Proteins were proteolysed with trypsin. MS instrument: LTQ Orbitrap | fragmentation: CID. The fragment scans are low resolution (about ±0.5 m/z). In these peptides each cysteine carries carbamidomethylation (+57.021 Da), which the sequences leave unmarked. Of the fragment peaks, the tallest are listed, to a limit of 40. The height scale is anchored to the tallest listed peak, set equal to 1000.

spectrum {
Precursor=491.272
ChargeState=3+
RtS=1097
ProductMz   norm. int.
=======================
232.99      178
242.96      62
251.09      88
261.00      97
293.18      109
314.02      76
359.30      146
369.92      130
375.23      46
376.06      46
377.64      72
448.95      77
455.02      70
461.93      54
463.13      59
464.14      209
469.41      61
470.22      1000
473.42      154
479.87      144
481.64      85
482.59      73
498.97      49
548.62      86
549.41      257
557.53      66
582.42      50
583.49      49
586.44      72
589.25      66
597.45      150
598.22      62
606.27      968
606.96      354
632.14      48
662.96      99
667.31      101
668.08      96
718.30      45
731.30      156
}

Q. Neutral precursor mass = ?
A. Result 1470.794 Da; calc: (m/z − 1.00728) × 3.

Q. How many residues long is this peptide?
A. Number of residues: 14.

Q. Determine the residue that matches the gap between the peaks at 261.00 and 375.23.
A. The difference is 114.23, which corresponds to asparagine (N), residue mass 114.04.

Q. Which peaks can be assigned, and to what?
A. y9 2+ at 470.22, y12 2+ at 606.27, y11 2+ at 549.41, y12-H2O 2+ at 597.45, y3 at 359.30, y13 2+ at 662.96, b2 at 261.00, y5 at 586.44, b11 2+ at 557.53, y4-H2O at 469.41, y10 2+ at 498.97, b3 at 375.23, b7 at 718.30

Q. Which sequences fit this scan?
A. M(+15.99)LNTGKGPAVQALR
Confidence in the match: 0.99

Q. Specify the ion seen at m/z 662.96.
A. m/z: 662.96 | Ion: y13 2+ | Description: the last 13 residues (LNTGKGPAVQALR), charge 2+

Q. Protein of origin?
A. tRNA uridine 5-carboxymethylaminomethyl modification enzyme MnmG (mnmG, A0A2T5IIG2), residues 85 to 98.

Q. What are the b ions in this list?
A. b2, b3, b7 and b11.